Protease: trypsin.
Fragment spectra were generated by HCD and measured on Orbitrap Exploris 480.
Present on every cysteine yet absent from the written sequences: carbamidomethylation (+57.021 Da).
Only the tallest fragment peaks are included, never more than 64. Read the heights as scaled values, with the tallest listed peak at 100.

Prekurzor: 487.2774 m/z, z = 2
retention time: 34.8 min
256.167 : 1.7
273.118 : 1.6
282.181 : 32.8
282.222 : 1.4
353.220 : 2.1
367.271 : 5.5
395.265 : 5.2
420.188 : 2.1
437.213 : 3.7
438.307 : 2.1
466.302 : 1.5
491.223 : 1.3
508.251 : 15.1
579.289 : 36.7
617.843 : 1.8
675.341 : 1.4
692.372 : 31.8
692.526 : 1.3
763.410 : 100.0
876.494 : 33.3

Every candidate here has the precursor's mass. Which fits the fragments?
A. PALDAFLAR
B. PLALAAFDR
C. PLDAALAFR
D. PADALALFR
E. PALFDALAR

The answer is B, PLALAAFDR. Matched ions (b and y): 3 for A, 9 for B, 2 for C, 1 for D and 3 for E.

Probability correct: 0.99
Fragment assignments: y3 = 437.213, y4 = 508.251, y5 = 579.289, y6 = 692.372, y7 = 763.410, y8 = 876.494, b3 = 282.181, b4 = 395.265, b5 = 466.302, y2-NH3 = 273.118, y3-NH3 = 420.188, y4-NH3 = 491.223, y6-NH3 = 675.341, a4 = 367.271, a5 = 438.307, int. ALA = 256.167